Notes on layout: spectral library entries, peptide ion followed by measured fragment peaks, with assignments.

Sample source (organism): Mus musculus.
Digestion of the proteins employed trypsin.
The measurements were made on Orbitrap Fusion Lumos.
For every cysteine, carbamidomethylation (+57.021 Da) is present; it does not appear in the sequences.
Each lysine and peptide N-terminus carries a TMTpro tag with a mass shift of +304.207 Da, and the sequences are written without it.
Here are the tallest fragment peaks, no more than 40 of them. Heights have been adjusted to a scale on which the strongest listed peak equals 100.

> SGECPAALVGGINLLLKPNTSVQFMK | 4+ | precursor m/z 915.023
169.097 | 7 internal PA
200.139 | 5 internal IN-CO
228.134 | 7 internal IN
230.169 | 11
240.134 | 8 internal PAA
305.214 | 25 tag ion
388.287 | 25
392.246 | 5 b1
451.319 | 27 y1
455.260 | 6
461.303 | 13
546.392 | 8 internal LK
574.387 | 6
578.309 | 21 b3
582.359 | 14 y2
595.336 | 6
647.330 | 11
659.476 | 10 internal LLK
710.349 | 10 a4
720.328 | 4 b4-H2O
729.427 | 16 y3
738.339 | 95 b4
744.383 | 12
835.392 | 41 b5
840.460 | 5 y4-NH3
857.485 | 12 y4
886.603 | 6
906.428 | 77 b6
949.472 | 5 a7
977.465 | 100 b7
1090.549 | 37 b8
1113.729 | 8
1189.617 | 12 b9
1303.663 | 5 b11
1306.774 | 5
1337.706 | 5 y9-H2O
1355.726 | 33 y9
1788.030 | 9 y10
1901.115 | 5 y11
3657.200 | 7
Confidence: 99%

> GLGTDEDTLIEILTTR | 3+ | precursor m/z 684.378
175.119 | 16 y1
199.071 | 7 internal TD-H2O
215.139 | 12 internal TL
217.082 | 11 internal TD
243.134 | 16 internal IE
245.077 | 14 internal DE
259.140 | 8 y2-NH3
276.166 | 10 y2
356.218 | 11 internal LIE
360.188 | 8 y3-NH3
362.236 | 18 b1
377.214 | 30 y3
447.325 | 7 a2
475.320 | 39 b2
490.298 | 31 y4
532.341 | 32 b3
603.383 | 57 y5
615.378 | 14 b4-H2O
633.389 | 35 b4
714.413 | 10 y6-H2O
730.405 | 17 b5-H2O
732.425 | 95 y6
748.415 | 69 b5
845.508 | 100 y7
859.448 | 12 b6-H2O
877.458 | 30 b6
958.592 | 26 y8
974.475 | 15 b7-H2O
992.484 | 46 b7
1049.509 | 8
1057.512 | 8
1059.639 | 12 y9
1075.521 | 58 b8-H2O
1093.532 | 51 b8
1160.611 | 11
1174.666 | 8 y10
1188.606 | 10 b9-H2O
1206.615 | 11 b9
1312.775 | 12
1425.859 | 8
Confidence: 99%

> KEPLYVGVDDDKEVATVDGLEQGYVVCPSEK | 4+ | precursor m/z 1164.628
136.075 | 12 imm(Y)
230.170 | 21
305.214 | 14 tag ion
322.187 | 12
349.150 | 5 internal QGY
382.726 | 8 y4 2+
388.287 | 13
451.319 | 32 y1
562.351 | 5 y2-H2O
580.361 | 16 y2
667.393 | 23 y3
737.514 | 14 b1
764.445 | 100 y4
866.557 | 29 b2
867.419 | 6
924.474 | 53 y5
1023.543 | 23 y6
1048.699 | 13 a4
1076.693 | 31 b4
1122.610 | 10 y7
1136.652 | 5 b12 2+
1211.759 | 10 a5
1239.755 | 37 b5
1338.822 | 27 b6
1342.694 | 5 y9
1395.846 | 15 b7
1421.648 | 9
1494.912 | 6 b8
1724.962 | 6 b10
2401.337 | 30 b13
2471.413 | 4
2499.403 | 18
2571.440 | 31 b15
2653.479 | 11
2672.487 | 17 b16
2731.456 | 6
2885.579 | 26
2942.598 | 29
3184.726 | 9
3369.809 | 9
Confidence: 99%

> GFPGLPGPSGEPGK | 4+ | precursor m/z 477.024
120.081 | 23 imm(F)
155.081 | 28 internal PG
157.097 | 9 internal PS-CO
183.149 | 7
185.092 | 11 internal PS
203.117 | 12
224.103 | 15 internal GPS-H2O
230.170 | 22
242.113 | 13 internal GPS
262.118 | 20
267.116 | 15
281.125 | 10
305.214 | 25 tag ion
321.155 | 10
339.165 | 7 internal PGPS
343.161 | 8
362.236 | 46 b1
371.156 | 13 internal PSGE
375.202 | 10
378.177 | 10
388.287 | 7
396.187 | 7 internal PGPSG
406.262 | 11
428.177 | 7
434.256 | 27
451.319 | 71 y1
481.309 | 35 a2
497.235 | 10
508.341 | 91 y2
509.303 | 90 b2
525.229 | 14 internal PGPSGE
547.340 | 34
564.403 | 13
605.393 | 91 y3
621.424 | 6
635.382 | 10 a4
663.377 | 100 b4
694.374 | 8
748.466 | 21 a5
776.461 | 14 b5
Confidence: 99%

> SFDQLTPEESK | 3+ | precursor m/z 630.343
110.071 | 9
120.080 | 14 imm(F)
136.075 | 12
175.118 | 15
197.128 | 9
199.107 | 28 internal TP
227.102 | 23 internal PE
230.170 | 36
305.214 | 31 tag ion
322.187 | 27
323.224 | 8
327.674 | 9
356.145 | 8 internal PEE
388.287 | 9
392.246 | 23 b1
418.298 | 13
451.319 | 58 y1
468.276 | 10
538.351 | 39 y2
539.314 | 27 b2
654.340 | 75 b3
667.393 | 36 y3
671.366 | 15
754.404 | 16 a4
782.398 | 100 b4
792.404 | 31
796.435 | 24 y4
893.487 | 59 y5
895.482 | 23 b5
978.518 | 8 b6-H2O
985.418 | 8
996.530 | 8 b6
1032.573 | 9
1102.646 | 22
1103.550 | 54
1104.637 | 22
1568.804 | 10
1571.818 | 13
1577.837 | 36
1732.960 | 33
Confidence: 99%